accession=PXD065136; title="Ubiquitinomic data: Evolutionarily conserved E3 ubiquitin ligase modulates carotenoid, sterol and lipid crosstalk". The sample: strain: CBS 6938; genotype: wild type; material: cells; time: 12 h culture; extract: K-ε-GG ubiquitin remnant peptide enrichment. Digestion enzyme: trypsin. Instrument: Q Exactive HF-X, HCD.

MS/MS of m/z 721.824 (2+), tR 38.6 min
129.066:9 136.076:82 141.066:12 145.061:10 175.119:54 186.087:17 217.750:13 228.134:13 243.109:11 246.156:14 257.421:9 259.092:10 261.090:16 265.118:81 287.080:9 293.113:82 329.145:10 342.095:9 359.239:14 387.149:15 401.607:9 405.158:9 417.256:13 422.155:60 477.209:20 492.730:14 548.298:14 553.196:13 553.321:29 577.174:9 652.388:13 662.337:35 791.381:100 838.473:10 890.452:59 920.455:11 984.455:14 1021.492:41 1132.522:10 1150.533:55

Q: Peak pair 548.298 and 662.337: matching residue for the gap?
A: Spacing 114.039 -> asparagine (N), residue mass 114.043.

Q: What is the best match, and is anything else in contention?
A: YEEMVENMK[GG]R (prob. 0.99)

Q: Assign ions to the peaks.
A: 136.08: imm(Y); 175.12: y1; 259.09: int EE; 261.09: int EM; 265.12: a2; 293.11: b2; 417.26: y2; 422.16: b3; 548.30: y3; 553.20: b4; 662.34: y4; 791.38: y5; 890.45: y6; 1021.49: y7; 1132.52: y8-H2O; 1150.53: y8

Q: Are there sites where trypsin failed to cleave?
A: No missed sites.